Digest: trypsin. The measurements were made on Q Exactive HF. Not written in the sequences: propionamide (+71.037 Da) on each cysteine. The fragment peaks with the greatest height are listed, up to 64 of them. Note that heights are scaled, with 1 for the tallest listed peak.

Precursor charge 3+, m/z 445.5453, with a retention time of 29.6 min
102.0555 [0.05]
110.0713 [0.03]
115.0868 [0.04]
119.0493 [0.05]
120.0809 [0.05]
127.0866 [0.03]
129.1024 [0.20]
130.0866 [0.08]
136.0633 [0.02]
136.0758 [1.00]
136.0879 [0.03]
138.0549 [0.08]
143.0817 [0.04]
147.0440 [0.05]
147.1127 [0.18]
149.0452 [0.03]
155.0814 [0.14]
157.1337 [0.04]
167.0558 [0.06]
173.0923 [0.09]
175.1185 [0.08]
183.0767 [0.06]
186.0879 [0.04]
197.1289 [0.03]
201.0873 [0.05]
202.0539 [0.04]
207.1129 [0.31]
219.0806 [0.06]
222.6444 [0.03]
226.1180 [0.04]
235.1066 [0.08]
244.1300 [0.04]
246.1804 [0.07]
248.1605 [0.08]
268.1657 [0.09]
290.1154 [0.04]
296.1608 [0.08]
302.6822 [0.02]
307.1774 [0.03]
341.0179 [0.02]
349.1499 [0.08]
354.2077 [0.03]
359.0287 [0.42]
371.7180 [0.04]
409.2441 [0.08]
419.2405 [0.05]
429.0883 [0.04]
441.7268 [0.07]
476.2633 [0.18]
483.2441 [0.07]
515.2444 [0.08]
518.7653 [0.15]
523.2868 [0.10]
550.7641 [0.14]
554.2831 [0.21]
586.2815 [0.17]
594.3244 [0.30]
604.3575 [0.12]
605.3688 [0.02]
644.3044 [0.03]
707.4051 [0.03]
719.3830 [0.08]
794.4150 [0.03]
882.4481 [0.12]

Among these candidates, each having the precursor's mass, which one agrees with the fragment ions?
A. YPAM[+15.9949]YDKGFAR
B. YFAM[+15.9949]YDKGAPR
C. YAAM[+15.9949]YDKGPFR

C. The matched b and y ions number 2 for A, 2 for B and 12 for C.

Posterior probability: 0.99
Marked peaks: y1 +R 175.1185 | y3 +PF 419.2405 | y4 +G 476.2633 | y5 +K 604.3575 | y5 2+ 302.6822 | y6 +D 719.3830 | y7 +Y 882.4481 | y7 2+ 441.7268 | y8 2+ +M[+15.9949] 515.2444 | y9 2+ +A 550.7641 | y10 2+ +A 586.2815 | b2 +YA 235.1066 | y8-CH4SO 2+ 483.2441 | y9-CH4SO 2+ 518.7653 | y10-CH4SO 2+ 554.2831 | a2 207.1129 | int AA-CO 115.0868 | int GP-CO 127.0866 | int AA 143.0817 | int GP 155.0814 | int AM[+15.9949] 219.0806 | int DK 244.1300 | int AAM[+15.9949] 290.1154 | imm(F) 120.0809 | imm(Y) 136.0758